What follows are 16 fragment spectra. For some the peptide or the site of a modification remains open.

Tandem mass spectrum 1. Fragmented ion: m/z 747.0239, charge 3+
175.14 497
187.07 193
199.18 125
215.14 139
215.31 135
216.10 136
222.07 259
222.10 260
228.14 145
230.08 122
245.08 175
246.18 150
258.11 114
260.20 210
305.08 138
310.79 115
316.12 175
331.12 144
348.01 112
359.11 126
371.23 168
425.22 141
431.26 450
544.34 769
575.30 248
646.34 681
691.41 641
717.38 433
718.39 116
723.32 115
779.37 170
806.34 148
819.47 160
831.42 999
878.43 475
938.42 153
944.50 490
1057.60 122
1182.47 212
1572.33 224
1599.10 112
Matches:
1. ARS(ph)QSLTNDELLNAAGEELK [moderate, 75%]
2. ARSQS(ph)LTNDELLNAAGEELK [very low, 15%]
Ions assigned, assuming the first:
- 831.42: y8+
- 646.34: y6+
- 944.50: y9+
- 717.38: y7+
- 575.30: y5+
- 1182.47: b10+
- 260.20: y2+
- 316.12: int(GEE)
- 371.23: y3-H2O+
- 938.42: b8+
- 806.34: b7-H2O+
- 331.12: int(TND)
- 425.22: b4-H3PO4+
- 1057.60: y10+
- 723.32: b6+
- 258.11: int(AGE)

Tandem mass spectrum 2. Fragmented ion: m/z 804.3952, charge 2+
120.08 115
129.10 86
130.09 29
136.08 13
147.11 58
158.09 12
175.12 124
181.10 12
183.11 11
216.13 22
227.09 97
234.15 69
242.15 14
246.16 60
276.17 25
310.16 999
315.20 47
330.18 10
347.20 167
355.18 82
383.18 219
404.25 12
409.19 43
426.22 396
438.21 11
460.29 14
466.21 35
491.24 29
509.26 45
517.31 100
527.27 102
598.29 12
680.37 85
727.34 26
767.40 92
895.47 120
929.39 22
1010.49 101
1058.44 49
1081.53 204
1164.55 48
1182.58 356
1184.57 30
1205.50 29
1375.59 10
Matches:
1. AK(bio)TADQSYGITAR [high, 90%]
Modified residues: biotinylation on K2
Chemical formula: C68H110N20O23S
Precursor mass error: -0.9 ppm
Matched intensity: 48%
Backbone bonds with an ion: 11 of 12
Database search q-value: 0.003
Ions assigned:
- 426.22: b2+
- 1182.58: y11+
- 1081.53: y10+
- 347.20: y3+
- 175.12: y1+
- 895.47: y8+
- 527.27: b3+
- 1010.49: y9+
- 517.31: y5+
- 767.40: y7+
- 680.37: y6+
- 246.16: y2+
- 509.26: b3-H2O+
- 409.19: b2-NH3+
- 460.29: y4+
- 136.08: immonium Y
- 158.09: y1-NH3+
- 330.18: y3-NH3+

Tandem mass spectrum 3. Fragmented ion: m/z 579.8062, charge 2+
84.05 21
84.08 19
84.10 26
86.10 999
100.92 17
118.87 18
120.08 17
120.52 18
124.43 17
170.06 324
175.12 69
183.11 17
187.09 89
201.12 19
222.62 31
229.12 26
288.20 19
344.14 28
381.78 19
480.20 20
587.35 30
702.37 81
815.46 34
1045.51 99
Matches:
1. IN(deam)DIDDAILR [very high, 99%]
Modified residues: deamidation on N2
Chemical formula: C49H83N13O19
Precursor mass error: +4.3 ppm
Matched intensity: 68%
Backbone bonds with an ion: 7 of 9
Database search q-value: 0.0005
Ions assigned:
- 86.10: immonium L/I
- 1045.51: y9+
- 702.37: y6+
- 175.12: y1+
- 815.46: y7+
- 587.35: y5+
- 344.14: b3+
- 229.12: b2+
- 288.20: y2+
- 201.12: a2+

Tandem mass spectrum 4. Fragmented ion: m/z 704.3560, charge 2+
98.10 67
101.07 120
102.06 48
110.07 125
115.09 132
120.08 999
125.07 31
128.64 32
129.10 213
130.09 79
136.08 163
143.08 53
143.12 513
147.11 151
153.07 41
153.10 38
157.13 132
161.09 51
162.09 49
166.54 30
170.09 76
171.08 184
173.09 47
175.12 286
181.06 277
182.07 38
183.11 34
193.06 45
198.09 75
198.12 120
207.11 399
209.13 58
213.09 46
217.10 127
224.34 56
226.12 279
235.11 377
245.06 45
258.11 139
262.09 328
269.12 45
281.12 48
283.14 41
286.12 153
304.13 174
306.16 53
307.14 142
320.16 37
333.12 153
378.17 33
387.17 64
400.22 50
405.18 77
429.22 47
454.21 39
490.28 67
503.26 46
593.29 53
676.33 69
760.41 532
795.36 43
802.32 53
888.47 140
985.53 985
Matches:
1. FSSTPQGGGVALMR [very high, 99%]
Modified residues: none
Chemical formula: C60H98N18O19S
Precursor mass error: -0.1 ppm
Matched intensity: 52%
Backbone bonds with an ion: 7 of 13
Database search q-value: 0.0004
Ions assigned:
- 120.08: immonium F
- 985.53: y10+
- 760.41: y8+
- 207.11: a2+
- 235.11: b2+
- 175.12: y1+
- 226.12: int(PQ)
- 304.13: b3-H2O+
- 888.47: y9+
- 217.10: b2-H2O+
- 198.12: int(PQ-CO)
- 101.07: immonium Q
- 405.18: b4-H2O+
- 490.28: y4+
- 306.16: y2+
- 283.14: int(PQG)

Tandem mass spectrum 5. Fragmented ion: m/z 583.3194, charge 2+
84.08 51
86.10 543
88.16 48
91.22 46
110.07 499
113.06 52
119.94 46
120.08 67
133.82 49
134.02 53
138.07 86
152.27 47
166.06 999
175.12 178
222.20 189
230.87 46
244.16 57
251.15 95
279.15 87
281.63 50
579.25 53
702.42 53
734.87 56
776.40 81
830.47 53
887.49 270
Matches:
1. (fo)-HLGNELSVIR [high, 85%]
Modified residues: formylation on the N-terminus
Chemical formula: C50H84N16O16
Precursor mass error: -0.7 ppm
Matched intensity: 74%
Backbone bonds with an ion: 5 of 9
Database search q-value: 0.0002
Ions assigned:
- 166.06: b1+
- 86.10: immonium L/I
- 110.07: immonium H
- 887.49: y8+
- 175.12: y1+
- 251.15: a2+
- 279.15: b2+
- 138.07: a1+
- 830.47: y7+
- 579.25: b5+

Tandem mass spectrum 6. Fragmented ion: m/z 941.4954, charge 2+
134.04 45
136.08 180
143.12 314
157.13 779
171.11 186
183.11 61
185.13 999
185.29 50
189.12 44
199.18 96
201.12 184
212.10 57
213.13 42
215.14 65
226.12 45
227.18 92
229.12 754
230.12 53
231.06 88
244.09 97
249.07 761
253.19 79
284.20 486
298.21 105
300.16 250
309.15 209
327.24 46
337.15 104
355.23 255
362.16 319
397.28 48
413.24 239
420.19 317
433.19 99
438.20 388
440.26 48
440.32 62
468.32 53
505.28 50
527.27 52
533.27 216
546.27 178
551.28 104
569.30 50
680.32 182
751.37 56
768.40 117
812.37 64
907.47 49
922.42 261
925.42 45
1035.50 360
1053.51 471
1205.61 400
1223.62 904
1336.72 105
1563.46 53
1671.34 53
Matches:
1. QPGATLEAGDILGILALDD [very high, 99%]
Modified residues: none
Chemical formula: C82H136N20O30
Precursor mass error: +1.7 ppm
Matched intensity: 82%
Backbone bonds with an ion: 8 of 18
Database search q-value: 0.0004
Ions assigned:
- 185.13: int(LA)
- 1223.62: b13+
- 157.13: int(LA-CO)
- 249.07: y2+
- 229.12: int(DI)
- 284.20: int(ILG)
- 1053.51: b11+
- 1205.61: b13-H2O+
- 438.20: b5-NH3+
- 1035.50: b11-H2O+
- 362.16: y3+
- 143.12: int(LG-CO)
- 922.42: b10-H2O+
- 355.23: int(GILA)
- 300.16: int(ALD)
- 413.24: int(LALD)
- 171.11: int(LG)
- 201.12: int(DI-CO)
- 680.32: b7-NH3+
- 546.27: y5+
- 1336.72: b14+
- 298.21: int(ILA)
- 337.15: b4-NH3+
- 551.28: b6-NH3+
- 433.19: y4+
- 244.09: int(AGD)
- 199.18: int(IL-CO)
- 227.18: int(IL)
- 231.06: y2-H2O+
- 215.14: int(TL)
- 751.37: b8-NH3+
- 134.04: y1+
- 226.12: b2+

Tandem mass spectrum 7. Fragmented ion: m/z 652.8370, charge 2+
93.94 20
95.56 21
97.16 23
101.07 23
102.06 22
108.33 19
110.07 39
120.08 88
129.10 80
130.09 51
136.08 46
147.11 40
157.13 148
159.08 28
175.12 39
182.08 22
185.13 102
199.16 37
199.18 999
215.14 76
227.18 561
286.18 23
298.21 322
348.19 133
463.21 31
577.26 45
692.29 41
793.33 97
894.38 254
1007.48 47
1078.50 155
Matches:
1. LIALTTDNN(deam)GGSK [very high, 98%]
Modified residues: deamidation on N9
Chemical formula: C54H93N15O22
Precursor mass error: -1.9 ppm
Matched intensity: 88%
Backbone bonds with an ion: 9 of 12
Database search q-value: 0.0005
Ions assigned:
- 199.18: a2+
- 227.18: b2+
- 298.21: b3+
- 894.38: y9+
- 1078.50: y11+
- 157.13: int(IA-CO)
- 348.19: y4+
- 185.13: int(IA)
- 793.33: y8+
- 129.10: y1-H2O+
- 215.14: int(LT)
- 130.09: y1-NH3+
- 1007.48: y10+
- 577.26: y6+
- 692.29: y7+
- 147.11: y1+
- 463.21: y5+

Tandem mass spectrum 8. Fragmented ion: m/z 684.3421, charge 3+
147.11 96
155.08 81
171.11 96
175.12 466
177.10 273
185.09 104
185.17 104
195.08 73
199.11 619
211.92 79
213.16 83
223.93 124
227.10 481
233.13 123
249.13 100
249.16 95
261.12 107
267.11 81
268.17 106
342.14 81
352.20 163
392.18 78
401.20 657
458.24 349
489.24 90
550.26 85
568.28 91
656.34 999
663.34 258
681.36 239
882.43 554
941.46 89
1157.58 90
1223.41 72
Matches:
1. TIHESLPYIDPEPTPADR [high, 90%]
Modified residues: none
Chemical formula: C91H139N23O31
Precursor mass error: +1.8 ppm
Matched intensity: 68%
Backbone bonds with an ion: 8 of 17
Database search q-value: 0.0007
Ions assigned:
- 656.34: y6+
- 199.11: int(PT)
- 882.43: y8+
- 227.10: int(PE)
- 175.12: y1+
- 458.24: y4+
- 663.34: b6-H2O+
- 681.36: b6+
- 352.20: b3+
- 233.13: int(PY-CO)
- 261.12: int(PY)
- 171.11: int(PT-CO)
- 568.28: b5+
- 941.46: b8+
- 550.26: b5-H2O+
- 267.11: int(HE)
- 392.18: int(YID)

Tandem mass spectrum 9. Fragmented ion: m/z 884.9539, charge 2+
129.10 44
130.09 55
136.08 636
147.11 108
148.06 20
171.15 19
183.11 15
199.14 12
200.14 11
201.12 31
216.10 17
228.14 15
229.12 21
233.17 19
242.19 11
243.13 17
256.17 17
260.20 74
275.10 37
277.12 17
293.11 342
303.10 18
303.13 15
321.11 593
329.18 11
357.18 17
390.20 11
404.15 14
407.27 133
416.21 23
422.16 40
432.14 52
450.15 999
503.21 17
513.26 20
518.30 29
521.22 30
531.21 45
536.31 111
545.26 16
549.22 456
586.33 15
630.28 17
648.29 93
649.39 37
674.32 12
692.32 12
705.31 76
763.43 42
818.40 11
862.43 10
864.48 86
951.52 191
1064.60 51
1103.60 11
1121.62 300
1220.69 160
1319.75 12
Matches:
1. (fo)-EYEVVGLSTNIEFLK [high, 85%]
Modified residues: formylation on the N-terminus
Chemical formula: C81H125N17O27
Precursor mass error: +0.1 ppm
Matched intensity: 96%
Backbone bonds with an ion: 13 of 14
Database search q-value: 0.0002
Ions assigned:
- 450.15: b3+
- 136.08: immonium Y
- 321.11: b2+
- 549.22: b4+
- 293.11: a2+
- 1121.62: y10+
- 951.52: y8+
- 1220.69: y11+
- 407.27: y3+
- 536.31: y4+
- 147.11: y1+
- 648.29: b5+
- 864.48: y7+
- 705.31: b6+
- 260.20: y2+
- 130.09: y1-NH3+
- 432.14: b3-H2O+
- 1064.60: y9+
- 531.21: b4-H2O+
- 129.10: y1-H2O+
- 763.43: y6+
- 422.16: a3+
- 649.39: y5+
- 201.12: int(LS)
- 521.22: a4+
- 518.30: y4-H2O+
- 416.21: int(LSTN)
- 229.12: int(EV)
- 171.15: int(VV-CO)
- 303.10: b2-H2O+
- 216.10: int(TN)
- 277.12: int(EF)
- 256.17: int(VVG)
- 630.28: b5-H2O+
- 357.18: int(NIE)
- 243.13: int(IE)
- 183.11: int(LS-H2O)
- 228.14: int(NI)
- 303.13: int(STN)
- 1319.75: y12+
- 199.14: int(VV)
- 1103.60: y10-H2O+
- 329.18: int(TNI)
- 200.14: int(NI-CO)
- 242.19: y2-H2O+
- 390.20: int(IEF)

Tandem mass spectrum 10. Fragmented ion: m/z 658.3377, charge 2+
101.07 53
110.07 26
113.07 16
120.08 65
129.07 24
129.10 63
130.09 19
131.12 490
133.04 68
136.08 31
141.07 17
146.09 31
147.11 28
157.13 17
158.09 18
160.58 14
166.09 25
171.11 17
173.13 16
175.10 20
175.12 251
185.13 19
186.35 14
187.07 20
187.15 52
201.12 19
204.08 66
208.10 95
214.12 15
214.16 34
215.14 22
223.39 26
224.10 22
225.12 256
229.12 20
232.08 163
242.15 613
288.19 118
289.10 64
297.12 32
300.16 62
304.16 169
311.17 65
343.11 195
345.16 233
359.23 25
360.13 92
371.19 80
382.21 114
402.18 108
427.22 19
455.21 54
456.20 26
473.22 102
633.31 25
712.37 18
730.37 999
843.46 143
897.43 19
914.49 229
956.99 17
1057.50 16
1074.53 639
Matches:
1. IQC(cam)ALPSLEER [very high, 99%]
Modified residues: carbamidomethylation on C3
Chemical formula: C55H94N16O19S
Precursor mass error: +0.5 ppm
Matched intensity: 70%
Backbone bonds with an ion: 6 of 10
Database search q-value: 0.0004
Ions assigned:
- 730.37: y6+
- 1074.53: y9+
- 242.15: b2+
- 225.12: b2-NH3+
- 175.12: y1+
- 345.16: int(C(cam)AL)
- 914.49: y8+
- 304.16: y2+
- 232.08: int(C(cam)A)
- 843.46: y7+
- 402.18: b3+
- 473.22: b4+
- 360.13: int(QC(cam)A)
- 133.04: immonium C(cam)
- 204.08: int(C(cam)A-CO)
- 289.10: int(QC(cam))
- 455.21: b4-H2O+
- 101.07: immonium Q
- 214.16: a2+
- 456.20: b4-NH3+
- 201.12: int(SL)
- 185.13: int(AL)
- 427.22: int(PSLE)
- 712.37: y6-H2O+
- 158.09: y1-NH3+
- 157.13: int(AL-CO)
- 173.13: int(SL-CO)
- 1057.50: y9-NH3+

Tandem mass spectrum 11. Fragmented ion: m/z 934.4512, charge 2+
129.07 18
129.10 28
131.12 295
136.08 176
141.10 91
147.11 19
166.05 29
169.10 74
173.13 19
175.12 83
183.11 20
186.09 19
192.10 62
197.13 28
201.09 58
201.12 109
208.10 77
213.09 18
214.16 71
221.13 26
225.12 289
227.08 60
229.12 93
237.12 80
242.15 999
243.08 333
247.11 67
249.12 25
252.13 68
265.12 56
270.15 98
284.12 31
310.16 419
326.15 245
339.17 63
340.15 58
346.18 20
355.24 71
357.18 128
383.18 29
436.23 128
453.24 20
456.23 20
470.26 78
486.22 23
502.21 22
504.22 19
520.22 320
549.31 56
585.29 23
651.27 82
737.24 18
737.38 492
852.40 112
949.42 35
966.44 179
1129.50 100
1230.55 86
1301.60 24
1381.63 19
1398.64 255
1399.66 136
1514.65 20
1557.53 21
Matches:
1. IQLDPATYNN(deam)GMIGGFR [very high, 99%]
Modified residues: deamidation on N10
Chemical formula: C82H126N22O26S
Precursor mass error: -3.0 ppm
Matched intensity: 61%
Backbone bonds with an ion: 12 of 16
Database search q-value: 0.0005
Ions assigned:
- 242.15: b2+
- 737.38: y7+
- 225.12: b2-NH3+
- 1398.64: y13+
- 966.44: y9+
- 136.08: immonium Y
- 436.23: y4+
- 357.18: int(QLD)
- 852.40: y8+
- 201.12: int(LD-CO)
- 1129.50: y10+
- 270.15: int(PAT)
- 229.12: int(LD)
- 141.10: int(PA-CO)
- 1230.55: y11+
- 175.12: y1+
- 237.12: int(TY-CO)
- 470.26: b4+
- 169.10: int(PA)
- 355.24: b3+
- 214.16: a2+
- 252.13: int(PAT-H2O)
- 247.11: int(TY-H2O)
- 549.31: y5+
- 265.12: int(TY)
- 949.42: y9-NH3+
- 284.12: int(DPA)
- 1301.60: y12+
- 453.24: b4-NH3+
- 1381.63: y13-NH3+
- 213.09: int(DP)

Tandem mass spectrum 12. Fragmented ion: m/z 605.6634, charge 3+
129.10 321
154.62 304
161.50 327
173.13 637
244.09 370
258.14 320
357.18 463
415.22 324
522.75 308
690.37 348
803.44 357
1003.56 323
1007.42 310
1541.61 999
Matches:
1. ENIDQLVSILTEALEK [high, 90%]
Modified residues: none
Chemical formula: C79H135N19O29
Precursor mass error: +0.6 ppm
Matched intensity: 44%
Backbone bonds with an ion: 5 of 15
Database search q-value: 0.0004
Ions assigned:
- 357.18: b3+
- 244.09: b2+
- 803.44: y7+
- 690.37: y6+
- 1003.56: y9+
- 129.10: y1-H2O+
- 258.14: y2-H2O+

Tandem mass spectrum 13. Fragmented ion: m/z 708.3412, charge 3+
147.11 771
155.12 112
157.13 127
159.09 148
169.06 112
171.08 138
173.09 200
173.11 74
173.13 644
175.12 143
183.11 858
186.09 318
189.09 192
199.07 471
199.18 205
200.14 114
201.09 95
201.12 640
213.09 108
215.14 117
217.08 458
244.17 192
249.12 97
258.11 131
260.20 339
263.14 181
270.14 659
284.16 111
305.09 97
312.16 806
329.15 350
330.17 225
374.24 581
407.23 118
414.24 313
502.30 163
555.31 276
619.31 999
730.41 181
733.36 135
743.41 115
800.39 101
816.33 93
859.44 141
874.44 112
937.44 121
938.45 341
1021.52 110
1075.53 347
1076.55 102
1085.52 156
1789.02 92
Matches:
1. AAADISMGTEVSEEDLQNIK picked at isotope +2 [high, 90%]
Modified residues: none
Chemical formula: C87H145N23O36S
Matched intensity: 27%
Backbone bonds with an ion: 7 of 19
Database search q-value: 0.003
Ions assigned:
- 312.16: int(TEV-H2O)
- 147.11: y1+
- 374.24: y3+
- 329.15: b4+
- 1075.53: y9+
- 260.20: y2+
- 330.17: int(TEV)
- 730.41: y6+
- 502.30: y4+

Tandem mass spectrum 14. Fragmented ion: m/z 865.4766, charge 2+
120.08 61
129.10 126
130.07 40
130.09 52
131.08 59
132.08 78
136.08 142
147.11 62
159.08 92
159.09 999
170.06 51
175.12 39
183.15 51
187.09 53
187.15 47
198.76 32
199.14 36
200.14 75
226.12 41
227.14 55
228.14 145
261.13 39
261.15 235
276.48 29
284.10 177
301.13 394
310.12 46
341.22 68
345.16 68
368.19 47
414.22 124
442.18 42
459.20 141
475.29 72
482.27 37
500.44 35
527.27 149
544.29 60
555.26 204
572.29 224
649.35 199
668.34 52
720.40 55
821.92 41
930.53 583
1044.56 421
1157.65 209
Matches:
1. SAWNLINPLASSTINK picked at isotope +1 [high, 90%]
Modified residues: none
Chemical formula: C77H125N21O24
Matched intensity: 76%
Backbone bonds with an ion: 11 of 15
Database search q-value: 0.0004
Ions assigned:
- 159.09: immonium W
- 930.53: y9+
- 1044.56: y10+
- 301.13: int(WN)
- 261.15: y2+
- 572.29: b5+
- 1157.65: y11+
- 555.26: b5-NH3+
- 649.35: y6+
- 228.14: int(NL)
- 459.20: b4+
- 129.10: y1-H2O+
- 159.08: b2+
- 200.14: int(NL-CO)
- 475.29: y4+
- 341.22: int(NLI)
- 345.16: b3+
- 147.11: y1+
- 544.29: a5+
- 131.08: a2+
- 720.40: y7+
- 130.09: y1-NH3+
- 668.34: b6-NH3+
- 442.18: b4-NH3+

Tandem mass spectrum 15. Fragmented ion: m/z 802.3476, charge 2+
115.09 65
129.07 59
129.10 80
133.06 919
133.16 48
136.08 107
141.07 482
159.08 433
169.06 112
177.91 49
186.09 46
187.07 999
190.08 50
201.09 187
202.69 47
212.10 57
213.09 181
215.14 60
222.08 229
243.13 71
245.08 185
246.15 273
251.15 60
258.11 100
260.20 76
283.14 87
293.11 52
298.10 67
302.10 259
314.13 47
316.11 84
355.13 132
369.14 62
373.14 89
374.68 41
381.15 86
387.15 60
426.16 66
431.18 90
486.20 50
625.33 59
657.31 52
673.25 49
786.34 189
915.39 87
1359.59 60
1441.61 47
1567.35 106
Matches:
1. ADEGAEYDQHIEIN [high, 85%]
Modified residues: none
Chemical formula: C67H98N18O28
Precursor mass error: +0.5 ppm
Matched intensity: 66%
Backbone bonds with an ion: 6 of 13
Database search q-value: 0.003
Ions assigned:
- 187.07: b2+
- 133.06: y1+
- 159.08: a2+
- 246.15: y2+
- 302.10: int(DEG)
- 201.09: int(AE)
- 245.08: int(DE)
- 355.13: b4-H2O+
- 169.06: b2-H2O+
- 136.08: immonium Y
- 258.11: int(EGA)
- 373.14: b4+
- 381.15: int(DQH)
- 316.11: b3+
- 243.13: int(IE)
- 298.10: b3-H2O+
- 426.16: b5-H2O+
- 215.14: int(IE-CO)
- 387.15: int(EGAE)
- 251.15: int(HI)
- 129.07: int(GA)
- 625.33: y5+
- 293.11: int(EY)

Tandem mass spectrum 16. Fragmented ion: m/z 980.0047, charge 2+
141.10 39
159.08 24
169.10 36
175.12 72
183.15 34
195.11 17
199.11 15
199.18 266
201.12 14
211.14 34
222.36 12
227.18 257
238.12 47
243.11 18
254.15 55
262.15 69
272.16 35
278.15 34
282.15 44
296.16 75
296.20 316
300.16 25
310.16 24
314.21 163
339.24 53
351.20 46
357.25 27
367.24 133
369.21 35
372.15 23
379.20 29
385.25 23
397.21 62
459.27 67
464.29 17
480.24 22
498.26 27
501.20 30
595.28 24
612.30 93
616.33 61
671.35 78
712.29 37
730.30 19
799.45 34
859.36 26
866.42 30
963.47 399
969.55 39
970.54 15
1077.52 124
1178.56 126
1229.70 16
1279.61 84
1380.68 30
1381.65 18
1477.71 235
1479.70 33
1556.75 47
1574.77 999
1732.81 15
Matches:
1. LLSAPPTTTNPSYK(bio)SR [high, 90%]
Modified residues: biotinylation on K14
Chemical formula: C86H139N23O27S
Precursor mass error: +0.9 ppm
Matched intensity: 83%
Backbone bonds with an ion: 12 of 15
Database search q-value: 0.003
Ions assigned:
- 1574.77: y12+
- 963.47: y6+
- 296.20: b3-H2O+
- 199.18: a2+
- 227.18: b2+
- 1477.71: y11+
- 314.21: b3+
- 367.24: b4-H2O+
- 1178.56: y8+
- 1077.52: y7+
- 612.30: int(PPTTTN)
- 1279.61: y9+
- 296.16: int(PPT)
- 175.12: y1+
- 262.15: y2+
- 397.21: int(PPTT)
- 616.33: y3+
- 254.15: int(LSA-H2O)
- 1556.75: y12-H2O+
- 282.15: int(PTT-H2O)
- 141.10: int(AP-CO)
- 169.10: int(AP)
- 369.21: int(LSAP)
- 272.16: int(LSA)
- 278.15: int(PPT-H2O)
- 866.42: y5+
- 357.25: a4+
- 300.16: int(PTT)
- 159.08: int(SA)
- 385.25: b4+
- 464.29: b5-H2O+
- 195.11: int(PP)
- 199.11: int(PT)
- 201.12: int(LS)

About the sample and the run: The biological source of the sample is Sordaria macrospora. Proteolysis was carried out with trypsin. Acquisition was done on Q Exactive HF. Processing: isotope clusters collapsed and converted to charge 1; other peaks left as measured.